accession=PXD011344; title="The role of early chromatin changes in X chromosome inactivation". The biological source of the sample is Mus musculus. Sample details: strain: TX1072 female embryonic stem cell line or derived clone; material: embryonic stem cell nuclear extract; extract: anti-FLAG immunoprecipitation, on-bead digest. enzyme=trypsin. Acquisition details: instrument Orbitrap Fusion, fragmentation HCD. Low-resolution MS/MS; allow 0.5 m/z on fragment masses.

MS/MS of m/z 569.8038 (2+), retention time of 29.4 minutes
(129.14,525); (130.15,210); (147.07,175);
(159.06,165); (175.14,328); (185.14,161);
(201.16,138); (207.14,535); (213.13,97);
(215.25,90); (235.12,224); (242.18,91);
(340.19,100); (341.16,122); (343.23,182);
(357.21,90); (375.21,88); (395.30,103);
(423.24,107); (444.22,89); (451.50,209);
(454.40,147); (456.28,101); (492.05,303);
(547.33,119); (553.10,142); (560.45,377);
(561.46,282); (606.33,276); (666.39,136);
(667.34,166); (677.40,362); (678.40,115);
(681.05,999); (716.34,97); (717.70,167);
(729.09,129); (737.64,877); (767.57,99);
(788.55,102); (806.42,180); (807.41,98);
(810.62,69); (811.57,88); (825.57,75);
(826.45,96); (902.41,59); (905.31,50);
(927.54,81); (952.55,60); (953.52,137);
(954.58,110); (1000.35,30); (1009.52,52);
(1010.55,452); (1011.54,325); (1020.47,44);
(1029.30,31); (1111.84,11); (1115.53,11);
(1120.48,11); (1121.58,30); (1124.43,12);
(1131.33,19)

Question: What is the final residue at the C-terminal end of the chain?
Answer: Arginine, R.

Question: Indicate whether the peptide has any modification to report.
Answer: No, none to report.

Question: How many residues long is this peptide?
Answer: Residues: 11.

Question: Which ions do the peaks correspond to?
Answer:
| m/z | ion |
|---|---|
| 175.14 | y1 +R |
| 606.33 | y6 |
| 677.40 | y7 +A |
| 806.42 | y8 +E |
| 953.52 | y9 +F |
| 1010.55 | y10 +G |
| 454.40 | b9^2 |
| 444.22 | b4-18 |
| 560.45 | parent-18^2 |
| 678.40 | y7 M+1 |
| 807.41 | y8 M+1 |
| 1011.54 | y10 M+1 |

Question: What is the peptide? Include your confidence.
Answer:
1. KGFEAGGFLGR [0.99]

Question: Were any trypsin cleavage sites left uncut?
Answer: 1, namely after K1.

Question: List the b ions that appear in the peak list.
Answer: b9.